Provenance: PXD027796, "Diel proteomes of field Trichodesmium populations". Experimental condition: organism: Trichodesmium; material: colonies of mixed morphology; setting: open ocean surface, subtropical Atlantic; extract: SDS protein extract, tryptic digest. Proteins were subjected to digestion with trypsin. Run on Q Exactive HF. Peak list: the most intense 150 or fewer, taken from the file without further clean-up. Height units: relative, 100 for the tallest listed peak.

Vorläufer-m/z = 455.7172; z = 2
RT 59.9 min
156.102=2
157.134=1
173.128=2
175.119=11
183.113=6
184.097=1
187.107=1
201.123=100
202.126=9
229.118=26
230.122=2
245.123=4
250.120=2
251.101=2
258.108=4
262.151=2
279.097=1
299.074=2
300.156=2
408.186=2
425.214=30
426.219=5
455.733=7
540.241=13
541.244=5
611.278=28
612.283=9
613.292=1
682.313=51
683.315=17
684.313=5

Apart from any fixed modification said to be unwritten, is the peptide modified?
Nope.

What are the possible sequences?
{"DLAADYSR": "secure"}

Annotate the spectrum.
175.119 -> y1 | 201.123 -> a2 | 202.126 -> a2 isotope | 229.118 -> b2 | 230.122 -> b2 isotope | 245.123 -> y2-NH3 | 251.101 -> internal YS | 258.108 -> internal AAD | 262.151 -> y2 | 279.097 -> internal DY | 300.156 -> b3 | 408.186 -> y3-NH3 | 425.214 -> y3 | 426.219 -> y3 isotope | 540.241 -> y4 | 541.244 -> y4 isotope | 611.278 -> y5 | 612.283 -> y5 isotope | 613.292 -> y5 2nd isotope | 682.313 -> y6 | 683.315 -> y6 isotope | 684.313 -> y6 2nd isotope

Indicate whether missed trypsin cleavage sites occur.
Missed sites: 0.

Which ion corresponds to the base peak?
You are looking at a2 at m/z 201.123, which corresponds to the first 2 residues (DL), charge 1+, minus CO.

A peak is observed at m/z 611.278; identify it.
The signal at m/z 611.278 corresponds to y5, namely the last 5 residues (ADYSR), charge 1+.

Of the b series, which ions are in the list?
b2 and b3.